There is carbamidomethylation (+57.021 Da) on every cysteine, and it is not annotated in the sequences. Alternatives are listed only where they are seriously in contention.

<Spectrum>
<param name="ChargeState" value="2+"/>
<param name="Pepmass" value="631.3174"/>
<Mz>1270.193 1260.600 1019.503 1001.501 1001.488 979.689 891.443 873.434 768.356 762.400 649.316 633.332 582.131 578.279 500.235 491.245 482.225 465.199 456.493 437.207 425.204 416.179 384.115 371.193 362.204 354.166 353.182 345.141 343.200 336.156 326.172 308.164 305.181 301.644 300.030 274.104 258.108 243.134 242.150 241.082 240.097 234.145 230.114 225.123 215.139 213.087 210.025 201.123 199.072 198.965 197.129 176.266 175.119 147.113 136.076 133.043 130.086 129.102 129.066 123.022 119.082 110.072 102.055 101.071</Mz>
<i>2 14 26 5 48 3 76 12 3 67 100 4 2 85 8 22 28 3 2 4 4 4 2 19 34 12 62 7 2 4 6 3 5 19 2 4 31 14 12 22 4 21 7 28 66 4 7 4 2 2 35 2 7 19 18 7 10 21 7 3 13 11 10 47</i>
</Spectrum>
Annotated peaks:
147.113 y1 +K
234.145 y2 +S
305.181 y3 +A
362.204 y4 +G
491.245 y5 +E
578.279 y6 +S
649.316 y7 +A
762.400 y8 +L
891.443 y9 +E
1019.503 y10 +Q
243.134 b2 +EL
371.193 b3 +Q
500.235 b4 +E
129.102 y1-H2O
130.086 y1-NH3
873.434 y9-H2O
1001.488 y10-H2O
225.123 b2-H2O
353.182 b3-H2O
354.166 b3-NH3
482.225 b4-H2O
102.055 a1
215.139 a2
343.200 a3
129.066 int GA
230.114 int QE-CO
240.097 int QE-H2O
242.150 int LQ
258.108 int QE
274.104 int SEG
345.141 int ASEG
101.071 Imm-Q
Top hit: ELQELASEGASK, probability 99%
Modified residues: none
Formula: C52H88N14O22
Mass error: +0.4 ppm
Matched intensity: 81%
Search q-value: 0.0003

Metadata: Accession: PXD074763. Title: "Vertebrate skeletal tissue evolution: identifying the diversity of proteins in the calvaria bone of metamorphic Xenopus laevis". The sample was sourced from Xenopus laevis. Sample details: material: calvaria bone (frontoparietal); time: stage NF60 (metamorphic tadpole). Digestion of the proteins employed trypsin. The mass spectrometer was Q Exactive HF-X. Processing: isotope clusters collapsed and converted to charge 1; other peaks left as measured.